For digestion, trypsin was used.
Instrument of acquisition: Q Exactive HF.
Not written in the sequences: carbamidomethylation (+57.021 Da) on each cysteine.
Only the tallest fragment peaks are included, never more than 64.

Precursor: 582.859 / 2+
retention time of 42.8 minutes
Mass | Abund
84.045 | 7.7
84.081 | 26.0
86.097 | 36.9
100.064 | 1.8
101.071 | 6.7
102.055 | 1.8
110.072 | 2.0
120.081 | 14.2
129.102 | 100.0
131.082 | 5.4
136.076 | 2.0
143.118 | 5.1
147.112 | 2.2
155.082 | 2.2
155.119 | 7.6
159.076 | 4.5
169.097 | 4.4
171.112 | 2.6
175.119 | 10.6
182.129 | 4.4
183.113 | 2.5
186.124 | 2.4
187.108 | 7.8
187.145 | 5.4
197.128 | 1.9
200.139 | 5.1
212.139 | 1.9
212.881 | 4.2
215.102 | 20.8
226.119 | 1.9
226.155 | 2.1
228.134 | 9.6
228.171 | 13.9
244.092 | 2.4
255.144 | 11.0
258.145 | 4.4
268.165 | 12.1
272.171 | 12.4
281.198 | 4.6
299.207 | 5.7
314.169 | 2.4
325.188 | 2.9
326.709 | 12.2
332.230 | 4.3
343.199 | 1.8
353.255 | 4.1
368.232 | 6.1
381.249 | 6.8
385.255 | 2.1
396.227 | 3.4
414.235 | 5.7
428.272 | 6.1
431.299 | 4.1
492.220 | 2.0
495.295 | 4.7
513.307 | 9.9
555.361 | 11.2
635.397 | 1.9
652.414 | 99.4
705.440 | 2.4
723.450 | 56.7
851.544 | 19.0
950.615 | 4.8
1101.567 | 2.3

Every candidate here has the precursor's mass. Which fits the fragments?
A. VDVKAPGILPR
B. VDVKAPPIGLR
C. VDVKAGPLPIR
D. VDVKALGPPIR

VDVKAPGILPR, option A. Count of matched b and y ions: 12 for A, 10 for B, 10 for C and 10 for D.

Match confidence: 0.99
Ion assignments:
| m/z | ion |
|---|---|
| 652.414 | y6 |
| 723.450 | y7 |
| 86.097 | immonium L/I |
| 84.081 | immonium K-NH3 |
| 215.102 | b2 |
| 851.544 | y8 |
| 228.171 | internal VK |
| 272.171 | y2 |
| 326.709 | y6++ |
| 268.165 | internal PGI |
| 555.361 | y5 |
| 255.144 | y2-NH3 |
| 175.119 | y1 |
| 513.307 | b5 |
| 187.108 | a2 |
| 381.249 | internal PGIL |
| 368.232 | y3-NH3 |
| 299.207 | internal VKA |
| 414.235 | internal DVKA |
| 143.118 | internal GI-CO |
| 200.139 | internal KA |
| 950.615 | y9 |
| 495.295 | b5-H2O |
| 169.097 | internal AP |
| 325.188 | b7-H2O++ |
| 171.112 | internal GI |
| 314.169 | b3 |
| 155.082 | internal PG |
| 385.255 | y3 |
| 226.119 | internal APG |
| 343.199 | internal DVK |